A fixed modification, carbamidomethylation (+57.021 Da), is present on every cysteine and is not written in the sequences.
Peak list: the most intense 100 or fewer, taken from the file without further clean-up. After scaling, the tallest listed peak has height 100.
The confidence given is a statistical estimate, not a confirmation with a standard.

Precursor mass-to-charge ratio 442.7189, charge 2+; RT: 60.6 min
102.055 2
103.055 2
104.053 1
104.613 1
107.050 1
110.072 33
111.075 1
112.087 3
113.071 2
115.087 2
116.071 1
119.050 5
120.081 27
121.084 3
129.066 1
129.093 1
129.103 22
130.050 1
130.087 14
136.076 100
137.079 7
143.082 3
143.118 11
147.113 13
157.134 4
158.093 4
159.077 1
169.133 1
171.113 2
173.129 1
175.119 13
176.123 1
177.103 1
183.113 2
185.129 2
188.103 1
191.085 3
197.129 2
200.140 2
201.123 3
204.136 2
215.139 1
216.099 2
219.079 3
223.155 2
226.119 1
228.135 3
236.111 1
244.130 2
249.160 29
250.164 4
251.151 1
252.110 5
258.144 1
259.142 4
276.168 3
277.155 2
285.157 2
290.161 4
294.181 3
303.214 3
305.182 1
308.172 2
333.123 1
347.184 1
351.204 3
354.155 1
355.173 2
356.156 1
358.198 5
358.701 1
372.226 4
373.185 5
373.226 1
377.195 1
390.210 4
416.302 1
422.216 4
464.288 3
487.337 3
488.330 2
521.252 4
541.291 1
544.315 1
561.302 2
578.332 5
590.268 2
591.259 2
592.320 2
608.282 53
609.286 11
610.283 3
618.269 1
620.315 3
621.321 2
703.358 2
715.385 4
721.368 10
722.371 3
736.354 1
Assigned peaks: y_1 +R (175.119); y_2 +T (276.168); y_3 +N (390.210); y_4 +M (521.252); y_5 +S (608.282); y_6 +L (721.368); b_2 +YL (277.155); y_1-NH3 (158.093); y_3-NH3 (373.185); y_5-H2O (590.268); y_6-H2O (703.358); b_2-H2O (259.142); b_5-H2O (591.259); a_2 (249.160); internal-LS-CO (173.129); internal-LS-H2O (183.113); internal-NT-CO (188.103); internal-SM-CO (191.085); internal-LS (201.123); internal-NT (216.099); internal-SM (219.079); internal-SMN (333.123); imm M (104.053); imm R-NH3 (112.087); imm Y (136.076); imm Y M+1 (137.079); y_1 M+1 (176.123); a_2 M+1 (250.164); y_5 M+1 (609.286); y_6 M+1 (722.371)
Rank 1: YLSMNTR [high]
Chemical formula: C37H61N11O12S
Theoretical neutral mass: 883.4222 Da
Mass error: +1.2 ppm
Matched intensity: 53%
Bond coverage: 6 of 6
Source protein: Glutathione-binding protein GsiB (gsiB, A0ABR4RKG1)
Location: 273-279
Organism: Bordetella bronchiseptica
Order not shown by the fragments: none
Probably co-isolated: GLHNLGFK/2 at m/z 443.25, with y_1 (147.113); b_2 (171.113); y_2 (294.181); b_3 (308.172); y_3 (351.204); b_4 (422.216); y_4 (464.288); y_5 (578.332); b_6 (592.320); y_6 (715.385)

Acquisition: The sample was taken from Bordetella bronchiseptica. Sample conditions: material: cells; medium: Stainer-Scholte medium. The digest was prepared with trypsin. Analysis was carried out on Q Exactive.